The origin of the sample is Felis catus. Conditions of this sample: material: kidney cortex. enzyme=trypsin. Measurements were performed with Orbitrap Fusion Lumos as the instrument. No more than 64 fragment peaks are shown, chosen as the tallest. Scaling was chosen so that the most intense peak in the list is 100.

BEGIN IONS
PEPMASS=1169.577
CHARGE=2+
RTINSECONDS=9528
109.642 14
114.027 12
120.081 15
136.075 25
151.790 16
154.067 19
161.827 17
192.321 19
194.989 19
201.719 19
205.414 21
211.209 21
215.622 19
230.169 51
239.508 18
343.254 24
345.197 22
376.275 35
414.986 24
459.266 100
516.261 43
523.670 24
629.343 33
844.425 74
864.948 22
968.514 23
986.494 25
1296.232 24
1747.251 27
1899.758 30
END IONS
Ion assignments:
459.266,y4
844.425,y9
345.197,b1
516.261,b3
629.343,b4
986.494,b7
120.081,imm F
230.169,whole tag
Top candidate: (+229.16)-DGNLIEDFVFDGGVGDIGNR
P(correct): 0.90
PTMs: a TMT 6/10/11-plex tag on the N-terminus | Molecular formula: C99[13C]4H157N26[15N]O35 | Share of listed intensity explained: 44% | Cleavages seen: 6 of 19 | From protein: L-2-hydroxyglutarate dehydrogenase, mitochondrial (L2HGDH, A0ABI7WK43) | Protein's organism: Felis catus | Neutral mass: 2337.139 Da | Residues the ladder does not order: G2-N3, I5-D7, F8-D11, G12-D16, I17-R20